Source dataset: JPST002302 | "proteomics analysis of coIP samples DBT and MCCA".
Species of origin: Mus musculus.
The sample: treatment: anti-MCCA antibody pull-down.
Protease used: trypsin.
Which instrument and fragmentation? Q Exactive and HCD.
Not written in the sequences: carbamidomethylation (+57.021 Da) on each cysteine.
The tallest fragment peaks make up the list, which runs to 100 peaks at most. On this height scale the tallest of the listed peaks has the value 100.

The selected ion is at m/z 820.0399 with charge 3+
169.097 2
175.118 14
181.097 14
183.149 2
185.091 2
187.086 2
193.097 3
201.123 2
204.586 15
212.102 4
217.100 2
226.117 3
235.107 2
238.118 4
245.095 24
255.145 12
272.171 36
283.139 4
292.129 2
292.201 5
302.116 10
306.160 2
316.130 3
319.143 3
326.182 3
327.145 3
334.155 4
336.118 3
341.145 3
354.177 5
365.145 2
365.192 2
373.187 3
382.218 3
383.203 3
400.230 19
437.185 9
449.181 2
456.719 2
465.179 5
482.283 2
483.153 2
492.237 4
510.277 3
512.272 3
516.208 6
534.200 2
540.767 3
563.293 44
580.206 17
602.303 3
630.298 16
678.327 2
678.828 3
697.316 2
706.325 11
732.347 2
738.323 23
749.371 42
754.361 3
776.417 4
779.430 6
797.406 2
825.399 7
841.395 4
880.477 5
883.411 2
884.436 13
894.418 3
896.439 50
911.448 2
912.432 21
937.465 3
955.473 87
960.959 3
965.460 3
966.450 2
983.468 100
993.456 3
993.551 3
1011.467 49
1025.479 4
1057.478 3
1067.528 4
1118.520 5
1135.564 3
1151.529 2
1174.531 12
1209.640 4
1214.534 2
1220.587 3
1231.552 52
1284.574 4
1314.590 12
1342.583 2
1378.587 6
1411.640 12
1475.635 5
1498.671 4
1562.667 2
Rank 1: GTWEK(fo)PGGASPMGYDFWYQPR - 85%
Mods: formylation on K5
Chemical formula: C114H152N28O32S
Theoretical neutral mass: 2457.0848 Da
Intensity explained: 45%
Cleavages seen: 13 of 20
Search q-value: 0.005
Organism: Mus musculus
Neutral mass: 2457.098 Da
Peaks accounted for: y(9) at 1231.552, y(6) at 896.439, y(7) at 1011.467, y(4) at 563.293, y(5) at 749.371, y(2) at 272.171, b(9) at 912.432, y(3) at 400.230, b(5) at 630.298, y(1) at 175.118, y(2)-NH3 at 255.145, y(8) at 1174.531, internal PGGA at 283.139, b(13) at 1284.574, internal FW at 334.155, internal PGG at 212.102, b(8) at 841.395, b(3)-H2O at 327.145, internal QP at 226.117, b(9)-H2O at 894.418, internal WE at 316.130, internal GYD at 336.118, y(7)-H2O at 993.456, y(3)-H2O at 382.218, y(3)-NH3 at 383.203, y(18) 2+ at 1057.478, y(9)-NH3 at 1214.534, internal YQ at 292.129, b(15) at 1562.667, internal DFW at 449.181, b(9) 2+ at 456.719, y(5)-NH3 at 732.347, internal SP at 185.091, internal FW-CO at 306.160